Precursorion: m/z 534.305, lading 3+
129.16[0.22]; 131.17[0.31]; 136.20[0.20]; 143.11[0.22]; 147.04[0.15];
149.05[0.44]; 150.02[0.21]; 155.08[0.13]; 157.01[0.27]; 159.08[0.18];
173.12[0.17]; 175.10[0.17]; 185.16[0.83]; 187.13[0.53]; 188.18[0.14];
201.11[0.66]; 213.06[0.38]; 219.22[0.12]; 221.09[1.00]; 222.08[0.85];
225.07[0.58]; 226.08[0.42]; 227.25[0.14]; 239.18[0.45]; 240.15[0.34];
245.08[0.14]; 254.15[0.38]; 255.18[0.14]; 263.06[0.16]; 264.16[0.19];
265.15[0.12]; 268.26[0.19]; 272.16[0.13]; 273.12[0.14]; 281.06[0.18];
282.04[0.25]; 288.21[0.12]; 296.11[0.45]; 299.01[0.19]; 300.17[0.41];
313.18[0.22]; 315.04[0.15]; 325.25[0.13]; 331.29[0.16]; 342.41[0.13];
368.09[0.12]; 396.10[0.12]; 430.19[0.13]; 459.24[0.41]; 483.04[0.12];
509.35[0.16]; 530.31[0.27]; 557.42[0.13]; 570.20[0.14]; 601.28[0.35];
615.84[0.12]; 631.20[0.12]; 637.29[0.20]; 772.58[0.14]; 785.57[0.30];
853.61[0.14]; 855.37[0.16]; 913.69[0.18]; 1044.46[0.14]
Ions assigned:
m/z 131.17: a(2)+
m/z 147.04: y(1)+
m/z 159.08: b(2)+
m/z 254.15: b(3)-H2O+
m/z 272.16: b(3)+
m/z 459.24: y(4)+
m/z 530.31: y(5)+
m/z 557.42: b(6)+
m/z 601.28: y(6)+
m/z 615.84: y(12)++
m/z 785.57: y(8)+
m/z 913.69: y(9)+
m/z 1044.46: y(10)+
Proposed peptide: ASLVSVMQAIAAPSKK 99%
Modifications: none
Theoretical neutral mass: 1599.9018 Da
Explained intensity: 18%
Protein's organism: Prymnesium parvum
Order not shown by the fragments: A1-S2, S5-V6, A9-I10, P13-K15

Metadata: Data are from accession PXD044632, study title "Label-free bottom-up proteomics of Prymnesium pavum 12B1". The biological source of the sample is Prymnesium parvum. Experimental condition: strain: 12B1; material: lyophilized cell pellet; extract: tryptic peptides (urea/SDS lysate). enzyme=trypsin. The spectra come from Orbitrap Fusion, and fragmentation was by HCD. Fragment masses are of low resolution, good to about 0.5 m/z.